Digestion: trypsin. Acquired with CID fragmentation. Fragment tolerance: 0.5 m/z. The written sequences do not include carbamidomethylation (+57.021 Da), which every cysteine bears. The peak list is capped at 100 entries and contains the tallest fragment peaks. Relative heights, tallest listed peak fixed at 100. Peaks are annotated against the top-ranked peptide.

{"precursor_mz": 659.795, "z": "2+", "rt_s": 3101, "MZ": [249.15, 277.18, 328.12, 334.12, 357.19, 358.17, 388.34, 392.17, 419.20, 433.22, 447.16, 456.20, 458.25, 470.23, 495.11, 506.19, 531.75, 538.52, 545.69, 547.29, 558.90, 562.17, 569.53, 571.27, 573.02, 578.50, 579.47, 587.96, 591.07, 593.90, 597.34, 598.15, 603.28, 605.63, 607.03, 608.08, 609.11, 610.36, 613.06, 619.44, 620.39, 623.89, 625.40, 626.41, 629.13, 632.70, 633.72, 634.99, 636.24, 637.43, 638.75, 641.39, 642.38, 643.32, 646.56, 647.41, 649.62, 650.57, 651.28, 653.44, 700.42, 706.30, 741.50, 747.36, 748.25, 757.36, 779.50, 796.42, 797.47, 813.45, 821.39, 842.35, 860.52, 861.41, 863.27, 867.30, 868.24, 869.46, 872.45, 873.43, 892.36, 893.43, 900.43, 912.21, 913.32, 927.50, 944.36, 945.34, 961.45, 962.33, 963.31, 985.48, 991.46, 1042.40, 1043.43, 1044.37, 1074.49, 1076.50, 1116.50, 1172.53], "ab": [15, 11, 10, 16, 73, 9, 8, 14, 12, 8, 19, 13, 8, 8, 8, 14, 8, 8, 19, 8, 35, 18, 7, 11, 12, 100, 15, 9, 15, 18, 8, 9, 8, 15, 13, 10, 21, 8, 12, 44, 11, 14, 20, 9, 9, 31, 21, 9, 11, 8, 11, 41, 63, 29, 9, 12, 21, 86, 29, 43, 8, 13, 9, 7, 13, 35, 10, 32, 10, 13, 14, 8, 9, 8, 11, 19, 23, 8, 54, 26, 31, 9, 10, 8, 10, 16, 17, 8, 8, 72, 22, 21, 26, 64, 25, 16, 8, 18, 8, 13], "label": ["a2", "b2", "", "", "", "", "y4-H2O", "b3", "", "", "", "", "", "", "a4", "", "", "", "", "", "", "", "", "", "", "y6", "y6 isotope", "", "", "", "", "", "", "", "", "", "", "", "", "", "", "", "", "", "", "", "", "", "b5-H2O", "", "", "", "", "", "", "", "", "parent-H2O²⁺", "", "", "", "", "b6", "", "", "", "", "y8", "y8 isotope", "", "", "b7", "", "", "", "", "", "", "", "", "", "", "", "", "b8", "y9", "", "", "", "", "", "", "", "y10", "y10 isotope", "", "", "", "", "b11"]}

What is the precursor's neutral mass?
M = (m/z − 1.00728) × 2 = 1317.575 Da.

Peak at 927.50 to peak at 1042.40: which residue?
Observed difference: 114.90. Matching residue: aspartate (D). Residue mass: 115.03.

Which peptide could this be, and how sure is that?
IYDMMSTAMAGK
Certainty: 99%
Alternative assignments: nothing close

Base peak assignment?
Ion y6 is the peak at m/z 578.50: the last 6 residues (TAMAGK), charge 1+.

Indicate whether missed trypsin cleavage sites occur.
No.

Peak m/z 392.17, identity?
The peak at m/z 392.17 is assigned to b3, which represents the first 3 residues (IYD), charge 1+.

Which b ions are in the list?
b2, b3, b6, b7, b8 and b11.